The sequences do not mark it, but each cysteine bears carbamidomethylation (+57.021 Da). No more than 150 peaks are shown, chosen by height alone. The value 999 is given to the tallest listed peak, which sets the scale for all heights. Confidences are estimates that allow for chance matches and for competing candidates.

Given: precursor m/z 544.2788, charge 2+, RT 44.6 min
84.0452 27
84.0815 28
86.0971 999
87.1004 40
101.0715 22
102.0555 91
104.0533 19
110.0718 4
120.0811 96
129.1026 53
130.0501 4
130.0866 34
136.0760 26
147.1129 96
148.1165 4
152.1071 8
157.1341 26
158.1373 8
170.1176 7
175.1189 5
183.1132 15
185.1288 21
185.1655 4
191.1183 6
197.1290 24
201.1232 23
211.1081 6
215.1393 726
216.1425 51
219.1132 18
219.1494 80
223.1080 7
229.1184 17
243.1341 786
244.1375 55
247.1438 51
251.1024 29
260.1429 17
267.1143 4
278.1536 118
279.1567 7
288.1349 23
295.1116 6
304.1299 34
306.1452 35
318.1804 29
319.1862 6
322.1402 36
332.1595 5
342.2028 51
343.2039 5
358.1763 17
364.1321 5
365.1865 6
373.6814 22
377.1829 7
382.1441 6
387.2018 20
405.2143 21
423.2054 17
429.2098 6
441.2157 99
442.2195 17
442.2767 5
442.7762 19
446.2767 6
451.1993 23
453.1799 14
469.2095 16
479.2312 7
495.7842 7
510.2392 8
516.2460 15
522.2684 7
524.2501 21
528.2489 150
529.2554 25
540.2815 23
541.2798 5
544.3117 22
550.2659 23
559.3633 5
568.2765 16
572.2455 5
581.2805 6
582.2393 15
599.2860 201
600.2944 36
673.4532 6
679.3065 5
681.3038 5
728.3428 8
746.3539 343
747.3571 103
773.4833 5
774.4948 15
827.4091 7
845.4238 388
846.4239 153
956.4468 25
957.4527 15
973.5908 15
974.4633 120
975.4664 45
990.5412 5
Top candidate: LEVFASYMK (prob. 99%)
Mods: none
Intensity explained: 92%
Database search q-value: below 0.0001
From protein: Uncharacterized protein (GPY51_02690, A0A6L9JIQ4)
Residues: 62-70
Protein's organism: Photorhabdus laumondii
Stretches of unproven order: none
Annotated peaks:
imm L/I: 86.10
b2: 243.13
a2: 215.14
y7: 845.42
y6: 746.35
y5: 599.29
y7+i: 846.42
y4: 528.25
y8: 974.46
y2: 278.15
y6+i: 747.36
y3: 441.22
imm F: 120.08
y1: 147.11
imm E: 102.06
internal VF-CO: 219.15
b2+i: 244.14
y1-H2O: 129.10
b3: 342.20
a2+i: 216.14
internal VF: 247.14
y8+i: 975.47
imm L/I+i: 87.10
internal ASY: 322.14
y5+i: 600.29
internal FAS: 306.15
internal ASY-H2O: 304.13
y1-NH3: 130.09
internal VFA: 318.18
internal SY: 251.10
imm K-NH3: 84.08
imm E-H2O: 84.05
imm Y: 136.08
y4+i: 529.26
y8-H2O: 956.45
internal FAS-H2O: 288.13
internal EV-CO: 201.12
y6²⁺: 373.68
internal VFAS: 405.21
imm M: 104.05
internal FA: 219.11
y2-H2O: 260.14
y3+i: 442.22
internal EV: 229.12
y3-H2O: 423.21
internal FASY: 469.21
y8-H2O+i: 957.45
internal ASYM: 453.18
y4-H2O: 510.24
y6-H2O: 728.34
y7-H2O: 827.41
y2+i: 279.16
internal SY-CO: 223.11
internal FA-CO: 191.12
internal EV-H2O: 211.11
internal SYM: 382.14
internal YM: 295.11
internal VFA+i: 319.19
y5-H2O: 581.28
internal SYM-H2O: 364.13
b3+i: 343.20
y1+i: 148.12
internal YM-CO: 267.11

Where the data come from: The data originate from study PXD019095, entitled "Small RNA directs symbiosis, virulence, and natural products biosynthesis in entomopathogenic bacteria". The sample material stems from Photorhabdus laumondii. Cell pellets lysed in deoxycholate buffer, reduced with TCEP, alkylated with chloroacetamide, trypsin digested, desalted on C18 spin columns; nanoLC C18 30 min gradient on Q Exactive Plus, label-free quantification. The proteins underwent trypsin digestion.